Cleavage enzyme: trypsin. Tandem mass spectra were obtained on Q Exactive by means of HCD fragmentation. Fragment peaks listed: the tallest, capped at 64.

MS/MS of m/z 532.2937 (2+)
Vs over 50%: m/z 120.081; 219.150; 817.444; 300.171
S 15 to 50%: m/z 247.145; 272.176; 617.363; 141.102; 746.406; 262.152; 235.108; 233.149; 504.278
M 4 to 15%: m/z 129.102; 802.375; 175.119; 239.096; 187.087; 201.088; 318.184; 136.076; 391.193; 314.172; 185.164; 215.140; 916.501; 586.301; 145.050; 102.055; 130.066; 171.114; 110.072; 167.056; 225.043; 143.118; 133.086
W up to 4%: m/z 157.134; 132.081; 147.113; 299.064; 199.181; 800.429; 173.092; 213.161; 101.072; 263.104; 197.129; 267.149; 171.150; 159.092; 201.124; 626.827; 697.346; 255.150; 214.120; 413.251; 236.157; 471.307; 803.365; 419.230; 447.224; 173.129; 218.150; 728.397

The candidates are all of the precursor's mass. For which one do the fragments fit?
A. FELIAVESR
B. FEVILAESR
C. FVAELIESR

C - FVAELIESR.

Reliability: 99%
Peak annotations: E immonium at 102.06; F immonium at 120.08; internal-VA-CO at 143.12; internal-VA at 171.11; internal-AE-CO at 173.09; y1 at 175.12; internal-AE at 201.09; a2 at 219.15; b2 at 247.15; y2 at 262.15; b3-H2O at 300.17; internal-AEL at 314.17; b3 at 318.18; y3 at 391.19; a4 at 419.23; b4 at 447.22; y4 at 504.28; y5 at 617.36; y6-H2O at 728.40; y6 at 746.41; y7 at 817.44